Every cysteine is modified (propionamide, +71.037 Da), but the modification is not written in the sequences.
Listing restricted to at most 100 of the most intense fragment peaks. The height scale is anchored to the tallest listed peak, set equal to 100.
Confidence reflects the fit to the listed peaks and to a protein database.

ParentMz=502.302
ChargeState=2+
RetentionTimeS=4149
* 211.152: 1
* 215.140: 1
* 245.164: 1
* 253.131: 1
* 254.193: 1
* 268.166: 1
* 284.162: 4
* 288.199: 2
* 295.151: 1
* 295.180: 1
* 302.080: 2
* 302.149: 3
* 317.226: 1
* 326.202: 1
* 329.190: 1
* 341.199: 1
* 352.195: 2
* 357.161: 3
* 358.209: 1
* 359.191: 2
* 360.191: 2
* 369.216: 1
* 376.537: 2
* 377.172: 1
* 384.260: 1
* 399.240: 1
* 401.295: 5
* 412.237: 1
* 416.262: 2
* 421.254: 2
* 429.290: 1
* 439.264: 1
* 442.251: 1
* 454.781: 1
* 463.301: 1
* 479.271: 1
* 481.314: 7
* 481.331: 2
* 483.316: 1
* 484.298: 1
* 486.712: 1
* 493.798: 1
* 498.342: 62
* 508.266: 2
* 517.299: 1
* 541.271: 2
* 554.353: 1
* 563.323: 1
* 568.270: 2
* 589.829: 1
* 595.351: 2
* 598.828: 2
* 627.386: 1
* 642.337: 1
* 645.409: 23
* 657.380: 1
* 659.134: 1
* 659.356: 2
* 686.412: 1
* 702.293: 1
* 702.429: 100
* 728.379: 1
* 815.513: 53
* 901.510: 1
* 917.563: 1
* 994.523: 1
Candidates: {"STLGFPLIR": "99%"}
Molecular formula: C47H78N12O12 | Monoisotopic mass: 1002.5862 Da | Explained intensity: 77% | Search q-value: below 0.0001 | Source protein: Intermembrane lipid transfer protein VPS13D (VPS13D, Q5THJ4) | Location: 4014-4022 | Precursor neutral mass: 1002.589 Da | Residues the ladder does not order: S1-T2, I8-R9
Annotated peaks: 215.140 -> internal-TL, 284.162 -> b3-H2O, 288.199 -> y2, 302.149 -> internal-GFP, 359.191 -> b4, 384.260 -> y3-NH3, 401.295 -> y3, 481.314 -> y4-NH3, 498.342 -> y4, 645.409 -> y5, 702.429 -> y6, 815.513 -> y7

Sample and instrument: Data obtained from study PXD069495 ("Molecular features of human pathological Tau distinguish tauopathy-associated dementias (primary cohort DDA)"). The origin of the sample is Homo sapiens. Sample details: material: cerebral cortex; clinical group: chronic traumatic encephalopathy; extract: sarkosyl-insoluble fraction. The proteins had been digested by trypsin. The mass spectrometer used for acquisition was timsTOF Pro.